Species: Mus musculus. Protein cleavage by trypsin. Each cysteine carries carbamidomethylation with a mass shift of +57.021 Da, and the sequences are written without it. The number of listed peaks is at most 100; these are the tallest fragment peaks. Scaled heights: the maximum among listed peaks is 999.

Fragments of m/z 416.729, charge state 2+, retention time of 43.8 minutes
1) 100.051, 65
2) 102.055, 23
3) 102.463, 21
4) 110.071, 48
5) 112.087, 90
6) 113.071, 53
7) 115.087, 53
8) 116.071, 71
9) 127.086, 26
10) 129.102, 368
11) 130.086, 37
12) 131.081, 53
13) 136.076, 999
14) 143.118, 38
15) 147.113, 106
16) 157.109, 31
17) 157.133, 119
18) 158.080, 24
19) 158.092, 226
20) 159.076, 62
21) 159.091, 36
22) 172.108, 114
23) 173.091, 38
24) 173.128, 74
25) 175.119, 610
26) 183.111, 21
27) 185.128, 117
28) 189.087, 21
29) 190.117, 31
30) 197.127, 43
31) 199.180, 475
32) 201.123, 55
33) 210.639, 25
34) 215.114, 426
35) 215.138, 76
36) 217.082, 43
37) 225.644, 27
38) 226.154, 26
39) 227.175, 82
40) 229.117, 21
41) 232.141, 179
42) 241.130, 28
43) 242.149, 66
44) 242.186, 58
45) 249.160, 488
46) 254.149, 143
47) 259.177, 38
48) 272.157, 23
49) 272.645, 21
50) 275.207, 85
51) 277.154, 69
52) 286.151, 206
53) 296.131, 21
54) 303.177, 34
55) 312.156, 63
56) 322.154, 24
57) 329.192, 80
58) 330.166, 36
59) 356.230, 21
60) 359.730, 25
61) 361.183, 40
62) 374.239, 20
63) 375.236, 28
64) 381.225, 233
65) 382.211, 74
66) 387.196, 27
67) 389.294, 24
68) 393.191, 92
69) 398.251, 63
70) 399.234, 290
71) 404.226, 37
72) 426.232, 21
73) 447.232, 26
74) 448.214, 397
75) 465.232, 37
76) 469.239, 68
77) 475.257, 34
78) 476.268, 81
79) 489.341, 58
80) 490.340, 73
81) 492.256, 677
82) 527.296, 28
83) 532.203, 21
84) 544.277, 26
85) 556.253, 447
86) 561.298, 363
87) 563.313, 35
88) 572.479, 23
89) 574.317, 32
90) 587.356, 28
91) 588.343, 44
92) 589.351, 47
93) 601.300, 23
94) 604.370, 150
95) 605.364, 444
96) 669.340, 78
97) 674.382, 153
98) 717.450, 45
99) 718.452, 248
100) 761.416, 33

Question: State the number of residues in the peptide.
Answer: Number of residues: 8.

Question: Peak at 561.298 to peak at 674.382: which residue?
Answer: That is a gap of 113.084, so it matches leucine or isoleucine (L/I) (residue mass 113.084).

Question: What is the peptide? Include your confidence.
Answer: ASLISEGR
Reliability: 99%
Runners-up: -

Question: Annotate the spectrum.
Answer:
immonium E: 102.055
immonium R-NH3: 112.087
a2: 131.081
y1-H2O: 157.109
y1-NH3: 158.092
b2: 159.076
y1: 175.119
y2-NH3: 215.114
y2: 232.141
b3-H2O: 254.149
b3: 272.157
internal ISE-H2O: 312.156
internal ISE: 330.166
y3: 361.183
y4: 448.214
y5-NH3: 544.277
y5: 561.298
y6: 674.382
y7: 761.416

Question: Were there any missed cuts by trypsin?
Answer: No missed sites.